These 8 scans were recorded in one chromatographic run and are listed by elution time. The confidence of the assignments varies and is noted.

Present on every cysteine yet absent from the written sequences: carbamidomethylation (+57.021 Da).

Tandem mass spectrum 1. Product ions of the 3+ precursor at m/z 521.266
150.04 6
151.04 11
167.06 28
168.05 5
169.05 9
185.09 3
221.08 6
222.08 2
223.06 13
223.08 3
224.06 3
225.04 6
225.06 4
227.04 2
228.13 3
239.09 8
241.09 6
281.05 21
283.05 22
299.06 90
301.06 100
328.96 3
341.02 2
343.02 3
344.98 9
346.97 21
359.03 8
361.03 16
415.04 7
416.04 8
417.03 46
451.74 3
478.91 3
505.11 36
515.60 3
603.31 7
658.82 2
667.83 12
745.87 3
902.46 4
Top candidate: AGVETTTPSKQSNNK
Confidence: good
Also possible: none in contention
Fragment matches: {"902.46": "y(8)", "451.74": "y(8)^2+", "603.31": "y(11)^2+", "667.83": "y(12)^2+", "745.87": "y(14)^2+", "228.13": "b(3)", "658.82": "y(12)-18^2+"}

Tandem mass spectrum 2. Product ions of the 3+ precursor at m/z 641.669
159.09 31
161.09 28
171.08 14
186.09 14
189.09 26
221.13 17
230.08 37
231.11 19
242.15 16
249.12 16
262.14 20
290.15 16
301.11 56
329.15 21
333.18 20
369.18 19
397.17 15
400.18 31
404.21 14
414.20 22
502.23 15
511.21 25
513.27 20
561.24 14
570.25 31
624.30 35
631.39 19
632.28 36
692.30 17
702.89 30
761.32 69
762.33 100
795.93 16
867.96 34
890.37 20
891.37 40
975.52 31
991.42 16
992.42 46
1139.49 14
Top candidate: STGSWSTLKTQDQKTVR
Confidence: good
Also possible: none in contention
Fragment matches: {"631.39": "y(5)", "975.52": "y(8)", "702.89": "y(12)^2+", "795.93": "y(13)^2+", "867.96": "y(15)^2+", "189.09": "b(2)", "171.08": "b(2)-18", "161.09": "a(2)", "159.09": "immonium W"}

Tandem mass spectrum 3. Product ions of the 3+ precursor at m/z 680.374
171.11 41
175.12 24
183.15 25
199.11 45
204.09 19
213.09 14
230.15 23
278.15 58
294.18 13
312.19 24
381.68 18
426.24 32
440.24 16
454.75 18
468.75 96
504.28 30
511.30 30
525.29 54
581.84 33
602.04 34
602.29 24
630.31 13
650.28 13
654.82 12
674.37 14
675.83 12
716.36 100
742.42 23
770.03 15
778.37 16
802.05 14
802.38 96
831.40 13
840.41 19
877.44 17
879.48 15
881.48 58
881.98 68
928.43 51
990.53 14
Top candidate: GGIVRTGTHGLLVKQEDMK
Confidence: good
Also possible: none in contention
Fragment matches: {"278.15": "y(2)", "650.28": "y(5)", "778.37": "y(6)", "877.44": "y(7)", "990.53": "y(8)", "742.42": "b(8)", "879.48": "b(9)", "440.24": "b(9)^2+", "468.75": "b(10)^2+", "525.29": "b(11)^2+", "581.84": "b(12)^2+", "881.48": "b(17)^2+", "674.37": "precursor-18^3+", "881.98": "b(17)^2+ 13C"}

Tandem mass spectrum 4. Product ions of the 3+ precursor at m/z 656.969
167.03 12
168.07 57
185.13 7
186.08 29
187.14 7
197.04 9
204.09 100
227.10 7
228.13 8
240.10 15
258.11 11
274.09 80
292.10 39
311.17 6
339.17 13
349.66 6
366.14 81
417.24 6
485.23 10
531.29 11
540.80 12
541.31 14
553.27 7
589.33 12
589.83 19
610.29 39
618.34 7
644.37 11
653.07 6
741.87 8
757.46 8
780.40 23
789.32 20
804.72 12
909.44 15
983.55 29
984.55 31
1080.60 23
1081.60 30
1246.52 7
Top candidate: LAACLEGNCAEGLGTNYR
Confidence: good
Also possible: none in contention
Fragment matches: {"553.27": "y(4)", "610.29": "y(5)", "780.40": "y(7)", "909.44": "y(8)", "185.13": "b(2)", "1246.52": "b(12)"}
Likely interfering peptide: EQVQSCGPPPELLNGNVK [z=3] - b(2) 258.11, y(4) 417.24, y(5) 531.29, y(6) 644.37, y(7) 757.46, b(7) 789.32, y(9) 983.55, y(10) 1080.60

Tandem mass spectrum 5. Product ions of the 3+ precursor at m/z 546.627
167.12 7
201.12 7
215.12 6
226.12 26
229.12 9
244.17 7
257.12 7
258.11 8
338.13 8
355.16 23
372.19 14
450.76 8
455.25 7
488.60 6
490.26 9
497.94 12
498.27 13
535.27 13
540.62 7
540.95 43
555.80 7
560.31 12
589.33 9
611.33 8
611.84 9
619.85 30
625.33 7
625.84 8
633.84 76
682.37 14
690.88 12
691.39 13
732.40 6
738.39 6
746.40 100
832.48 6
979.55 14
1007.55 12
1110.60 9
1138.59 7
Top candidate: KMSMKIRPFFPQQ
Confidence: good
Also possible: none in contention
Fragment matches: {"372.19": "y(3)", "560.31": "b(9)^2+", "633.84": "b(10)^2+", "682.37": "b(11)^2+", "746.40": "b(12)^2+", "257.12": "y(2)-18", "258.11": "y(2)-17", "355.16": "y(3)-17", "625.33": "b(10)-17^2+", "540.62": "precursor-18^3+", "540.95": "precursor-17^3+", "226.12": "int. PQ", "625.84": "b(10)-17^2+ 13C"}

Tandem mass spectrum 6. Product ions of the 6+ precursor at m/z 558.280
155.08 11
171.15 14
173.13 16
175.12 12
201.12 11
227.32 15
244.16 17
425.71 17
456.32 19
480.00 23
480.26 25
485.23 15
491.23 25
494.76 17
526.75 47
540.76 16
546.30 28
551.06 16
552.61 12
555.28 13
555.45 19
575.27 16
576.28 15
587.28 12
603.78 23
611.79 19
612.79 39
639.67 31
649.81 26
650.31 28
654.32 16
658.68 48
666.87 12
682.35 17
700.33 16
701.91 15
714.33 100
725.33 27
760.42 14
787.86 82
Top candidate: KPDVSHGEMVSGFGPIYNYKDTIVFKCQK
Confidence: tentative
Also possible: none in contention
Fragment matches: {"639.67": "y(15)^3+", "658.68": "y(16)^3+", "425.71": "b(8)^2+", "491.23": "b(9)^2+", "540.76": "b(10)^2+", "612.79": "b(12)^2+", "575.27": "b(11)-18^2+", "603.78": "b(12)-18^2+", "555.28": "precursor-18^6+", "555.45": "precursor-17^6+"}

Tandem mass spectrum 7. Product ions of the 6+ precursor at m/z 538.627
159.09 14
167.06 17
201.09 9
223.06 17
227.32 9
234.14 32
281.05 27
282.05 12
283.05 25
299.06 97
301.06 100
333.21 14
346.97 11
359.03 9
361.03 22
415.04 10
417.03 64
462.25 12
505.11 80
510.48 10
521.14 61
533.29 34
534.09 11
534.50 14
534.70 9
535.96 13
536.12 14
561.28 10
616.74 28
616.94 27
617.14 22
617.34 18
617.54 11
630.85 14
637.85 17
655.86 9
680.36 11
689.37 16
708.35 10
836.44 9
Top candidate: AEYFLVLAVLNSGTNPIIYTLTNKEMRR
Confidence: tentative
Also possible: none in contention
Fragment matches: {"462.25": "y(3)", "617.34": "y(15)^3+", "201.09": "b(2)", "836.44": "b(7)"}

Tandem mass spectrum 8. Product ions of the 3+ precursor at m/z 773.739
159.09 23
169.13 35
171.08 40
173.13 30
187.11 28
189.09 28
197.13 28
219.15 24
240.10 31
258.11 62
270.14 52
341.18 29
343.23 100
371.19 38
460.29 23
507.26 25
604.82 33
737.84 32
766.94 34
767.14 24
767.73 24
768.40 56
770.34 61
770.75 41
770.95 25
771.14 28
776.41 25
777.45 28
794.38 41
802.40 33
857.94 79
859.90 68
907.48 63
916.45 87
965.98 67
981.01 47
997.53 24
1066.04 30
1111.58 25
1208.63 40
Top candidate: VSTAFVYTKNPNGYSFSIPVK
Confidence: firm
Also possible: none in contention
Fragment matches: {"343.23": "y(3)", "777.45": "y(7)", "776.41": "y(14)^2+", "857.94": "y(15)^2+", "907.48": "y(16)^2+", "981.01": "y(17)^2+", "187.11": "b(2)", "768.40": "b(7)", "997.53": "b(9)", "1111.58": "b(10)", "1208.63": "b(11)", "604.82": "b(11)^2+", "270.14": "b(3)-18", "341.18": "b(4)-18", "767.73": "precursor-18^3+", "169.13": "int. PV-28", "171.08": "int. ST-18", "189.09": "int. ST", "197.13": "int. PV", "507.26": "int. YTKN"}

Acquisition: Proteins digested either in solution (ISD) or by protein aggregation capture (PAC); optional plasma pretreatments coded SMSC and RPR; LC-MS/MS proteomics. The digestion used trypsin. These are HCD spectra.